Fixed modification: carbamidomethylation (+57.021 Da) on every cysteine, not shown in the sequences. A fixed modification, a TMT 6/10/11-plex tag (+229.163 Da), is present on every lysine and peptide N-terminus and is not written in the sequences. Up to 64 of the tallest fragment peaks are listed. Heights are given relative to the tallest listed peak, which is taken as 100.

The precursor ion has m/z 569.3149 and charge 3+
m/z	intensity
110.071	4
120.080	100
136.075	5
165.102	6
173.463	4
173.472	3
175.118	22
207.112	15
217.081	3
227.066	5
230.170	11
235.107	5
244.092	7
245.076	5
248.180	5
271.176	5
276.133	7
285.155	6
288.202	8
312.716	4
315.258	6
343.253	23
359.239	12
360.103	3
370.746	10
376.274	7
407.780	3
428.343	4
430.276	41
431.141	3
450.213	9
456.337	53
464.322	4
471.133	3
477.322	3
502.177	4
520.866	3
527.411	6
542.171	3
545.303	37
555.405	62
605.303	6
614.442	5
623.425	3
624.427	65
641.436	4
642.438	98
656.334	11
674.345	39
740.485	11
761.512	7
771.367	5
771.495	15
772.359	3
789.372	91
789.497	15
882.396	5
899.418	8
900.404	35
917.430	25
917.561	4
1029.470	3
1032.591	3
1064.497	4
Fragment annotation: 175.118 = y1, 288.202 = y2, 359.239 = y3, 430.276 = y4, 545.303 = y5, 674.345 = y6, 789.372 = y7, 917.430 = y8, 1064.497 = y9, 343.253 = b1, 456.337 = b2, 555.405 = b3, 642.438 = b4, 789.497 = b5, 917.561 = b6, 1032.591 = b7, 271.176 = y2-17, 656.334 = y6-18, 771.367 = y7-18, 899.418 = y8-18, 900.404 = y8-17, 450.213 = y8-18(2+), 624.427 = b4-18, 771.495 = b5-18, 315.258 = a1, 428.343 = a2, 527.411 = a3, 614.442 = a4, 761.512 = a5, 207.112 = internal-SF-28, 217.081 = internal-DE-28, 227.066 = internal-DE-18, 235.107 = internal-SF, 244.092 = internal-QD, 245.076 = internal-DE, 276.133 = internal-FQ, 360.103 = internal-DED, 431.141 = internal-DEDA, 120.080 = imm F, 230.170 = intact tag
Hits:
1. IIVSFQDEDAAIR [almost certain]
Mods: only the fixed ones | Elemental formula: C73[13C]4H125N18[15N]O24 | Calculated mass: 1704.9249 Da | Cleavages seen: 12 of 12 | Organism: Chaetomium thermophilum | Measured neutral mass: 1704.923 Da | Residues whose order the peaks leave open: none

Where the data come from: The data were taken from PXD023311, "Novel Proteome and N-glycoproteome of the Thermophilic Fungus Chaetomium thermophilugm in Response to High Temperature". The sample comes from Thermochaetoides thermophila. The digestion used trypsin. Recorded with HCD fragmentation (instrument: Q Exactive Plus).